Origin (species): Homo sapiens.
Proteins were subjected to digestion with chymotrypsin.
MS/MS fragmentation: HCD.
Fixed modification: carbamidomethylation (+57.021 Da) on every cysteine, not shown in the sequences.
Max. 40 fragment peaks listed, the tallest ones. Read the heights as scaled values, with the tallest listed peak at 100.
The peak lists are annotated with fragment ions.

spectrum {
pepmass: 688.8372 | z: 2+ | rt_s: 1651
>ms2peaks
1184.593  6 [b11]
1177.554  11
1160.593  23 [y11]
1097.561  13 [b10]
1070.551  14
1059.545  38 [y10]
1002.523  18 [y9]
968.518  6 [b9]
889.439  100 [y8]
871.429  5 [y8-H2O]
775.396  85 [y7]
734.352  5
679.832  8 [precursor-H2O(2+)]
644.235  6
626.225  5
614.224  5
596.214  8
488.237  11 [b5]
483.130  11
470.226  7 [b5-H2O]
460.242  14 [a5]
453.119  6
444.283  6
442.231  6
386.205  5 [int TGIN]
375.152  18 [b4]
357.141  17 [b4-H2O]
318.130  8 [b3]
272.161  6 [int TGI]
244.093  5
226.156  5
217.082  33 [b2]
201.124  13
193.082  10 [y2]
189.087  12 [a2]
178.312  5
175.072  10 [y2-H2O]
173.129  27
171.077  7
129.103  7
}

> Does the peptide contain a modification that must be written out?
No, none to report.

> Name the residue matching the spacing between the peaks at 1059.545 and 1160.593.
Delta = 101.048; match: threonine (T) (residue mass 101.048).

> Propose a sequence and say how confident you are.
TDTGINPRIESSS
Confidence: 0.99

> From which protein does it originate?
Pro-epidermal growth factor (EGF, P01133), residues 615 to 627.

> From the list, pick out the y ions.
y2, y7, y8, y9, y10 and y11.